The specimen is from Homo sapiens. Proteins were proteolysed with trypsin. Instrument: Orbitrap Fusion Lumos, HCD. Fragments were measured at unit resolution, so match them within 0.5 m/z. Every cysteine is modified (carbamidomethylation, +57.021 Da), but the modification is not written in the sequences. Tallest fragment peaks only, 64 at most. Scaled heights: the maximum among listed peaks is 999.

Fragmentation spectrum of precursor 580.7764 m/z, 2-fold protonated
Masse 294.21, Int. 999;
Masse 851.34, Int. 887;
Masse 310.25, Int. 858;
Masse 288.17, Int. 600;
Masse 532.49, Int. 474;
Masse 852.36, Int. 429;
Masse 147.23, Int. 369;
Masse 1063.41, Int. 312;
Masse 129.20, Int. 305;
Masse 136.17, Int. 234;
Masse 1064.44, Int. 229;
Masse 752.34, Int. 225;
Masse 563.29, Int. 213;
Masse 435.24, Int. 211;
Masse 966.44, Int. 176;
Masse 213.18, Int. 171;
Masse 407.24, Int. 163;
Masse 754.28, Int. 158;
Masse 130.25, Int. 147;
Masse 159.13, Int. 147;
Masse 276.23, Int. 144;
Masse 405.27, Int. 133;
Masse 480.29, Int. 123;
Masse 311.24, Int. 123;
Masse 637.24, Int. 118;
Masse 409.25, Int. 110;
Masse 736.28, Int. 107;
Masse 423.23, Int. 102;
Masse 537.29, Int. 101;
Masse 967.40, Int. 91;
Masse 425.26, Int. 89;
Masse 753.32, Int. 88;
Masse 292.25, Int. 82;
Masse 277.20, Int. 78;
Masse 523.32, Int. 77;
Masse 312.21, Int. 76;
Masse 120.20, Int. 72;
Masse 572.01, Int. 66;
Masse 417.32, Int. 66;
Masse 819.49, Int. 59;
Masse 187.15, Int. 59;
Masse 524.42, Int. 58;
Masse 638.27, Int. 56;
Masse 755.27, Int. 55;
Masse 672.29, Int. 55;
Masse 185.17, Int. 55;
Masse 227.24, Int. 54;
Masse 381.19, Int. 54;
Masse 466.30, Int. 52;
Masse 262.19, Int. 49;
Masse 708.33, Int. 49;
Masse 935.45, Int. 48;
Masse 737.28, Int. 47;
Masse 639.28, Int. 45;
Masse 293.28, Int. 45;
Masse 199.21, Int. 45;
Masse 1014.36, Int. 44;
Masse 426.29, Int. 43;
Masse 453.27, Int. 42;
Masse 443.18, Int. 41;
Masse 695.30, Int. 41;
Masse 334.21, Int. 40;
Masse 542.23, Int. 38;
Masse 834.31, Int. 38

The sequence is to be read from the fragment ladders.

The precursor appears at m/z 580.7764 with charge 2+; its neutral mass is 1159.538 Da.

y-ion series, C-terminus onward, starting at 19.018 (water plus a proton):
y1 147.23: +128.21 = K/Q
y3 425.26: +278.03 = possibly D + Y, or F + M, or M + M(+15.99) (order not shown)
y(n) 695.30: +270.04 = possibly N + R (order not shown)
y(n) 752.34: +57.04 = G
y(n) 966.44: +214.10 = possibly D + V, or L/I + T (order not shown)
y(n) 1063.41: +96.97 = P
Subtracting the last y ion from MH+: 97.14 = P

b ladder, read from the N-terminal end, beginning with a proton (1.007):
b(n) 409.25: +408.24 = residues not identified by this step
b(n) 466.30: +57.05 = G
b(n) 523.32: +57.02 = G
b(n) 637.24: +113.92 = N
b(n) 736.28: +99.04 = V
b(n) 1014.36: +278.08 = possibly D + Y, or F + M, or M + M(+15.99) (order not shown)
Gap between the last b ion and the whole peptide (MH+, less water): 128.17 = K/Q

Partial sequence: PP<gap 214.10>GGNV<gap 278.08>(K/Q).

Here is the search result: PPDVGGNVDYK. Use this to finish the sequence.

The gap of 214.10 is DV, calculated 214.095.
The gap of 278.08 is DY, calculated 278.090.
The peptide's calculated mass is 1159.551 Da.

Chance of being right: 90%
Fragment ions: 851.34 is y8 or b9, 310.25 is y2 or b3, 532.49 is y10 2+, 147.23 is y1, 1063.41 is y10, 129.20 is y1-H2O, 136.17 is imm Y, 1064.44 is y10 M+1, 752.34 is y7, 966.44 is y9, 407.24 is y3-H2O, 637.24 is b7, 409.25 is b4, 736.28 is b8, 967.40 is y9 M+1, 425.26 is y3, 753.32 is y7 M+1, 292.25 is b3-H2O or y2-H2O, 523.32 is b6, 381.19 is a4, 466.30 is b5, 708.33 is a8, 737.28 is b8 M+1, 1014.36 is b10, 695.30 is y6